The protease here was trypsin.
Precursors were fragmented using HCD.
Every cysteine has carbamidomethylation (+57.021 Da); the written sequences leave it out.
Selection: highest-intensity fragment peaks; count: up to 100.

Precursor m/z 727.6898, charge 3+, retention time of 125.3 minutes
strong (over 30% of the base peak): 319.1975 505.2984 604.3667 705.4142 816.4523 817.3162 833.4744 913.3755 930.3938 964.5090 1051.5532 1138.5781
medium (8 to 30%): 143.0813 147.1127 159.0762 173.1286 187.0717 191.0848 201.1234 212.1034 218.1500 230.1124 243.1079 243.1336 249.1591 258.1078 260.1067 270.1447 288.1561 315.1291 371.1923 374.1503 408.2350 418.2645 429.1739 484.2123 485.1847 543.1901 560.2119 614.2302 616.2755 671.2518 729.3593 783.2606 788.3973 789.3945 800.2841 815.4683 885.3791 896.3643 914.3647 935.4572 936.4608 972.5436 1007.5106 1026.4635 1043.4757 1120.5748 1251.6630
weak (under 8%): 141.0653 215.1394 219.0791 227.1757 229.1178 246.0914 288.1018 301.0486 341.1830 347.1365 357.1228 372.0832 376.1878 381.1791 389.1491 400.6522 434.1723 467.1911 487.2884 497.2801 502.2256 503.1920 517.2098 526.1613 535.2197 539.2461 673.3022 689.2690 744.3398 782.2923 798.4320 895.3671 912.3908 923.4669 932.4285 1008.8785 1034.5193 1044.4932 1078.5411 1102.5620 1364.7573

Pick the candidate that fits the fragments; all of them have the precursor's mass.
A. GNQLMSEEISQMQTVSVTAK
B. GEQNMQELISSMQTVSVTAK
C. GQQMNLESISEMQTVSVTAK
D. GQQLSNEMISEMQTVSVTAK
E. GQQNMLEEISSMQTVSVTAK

The answer is B, GEQNMQELISSMQTVSVTAK.

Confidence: near certain
Annotated peaks:
147.1127,y1
159.0762,a2
187.0717,b2
191.0848,int. SM-CO
201.1234,y2-NH3
212.1034,int. QT-H2O
215.1394,int. EL-CO
218.1500,y2
219.0791,int. SM
227.1757,int. LI
230.1124,int. QT
243.1079,int. QN
243.1336,int. EL
246.0914,int. NM
258.1078,int. EQ
260.1067,int. MQ
270.1447,int. ISS-H2O
288.1561,int. ISS
315.1291,b3
319.1975,y3
347.1365,int. SMQ
371.1923,int. QEL
374.1503,int. QNM
389.1491,int. MQE
408.2350,y8-H2O²⁺
418.2645,y4
429.1739,b4
434.1723,int. SSMQ
487.2884,y5-H2O
503.1920,int. EQNM
505.2984,y5
543.1901,b5-NH3
560.2119,b5
604.3667,y6
671.2518,b6-NH3
705.4142,y7
800.2841,b7-NH3
815.4683,y8-H2O
816.4523,y8-NH3
817.3162,b7
833.4744,y8
912.3908,b8-H2O
913.3755,b8-NH3
930.3938,b8
964.5090,y9
1026.4635,b9-NH3
1034.5193,y10-NH3
1043.4757,b9
1051.5532,y10
1120.5748,y11-H2O
1138.5781,y11
1251.6630,y12
1364.7573,y13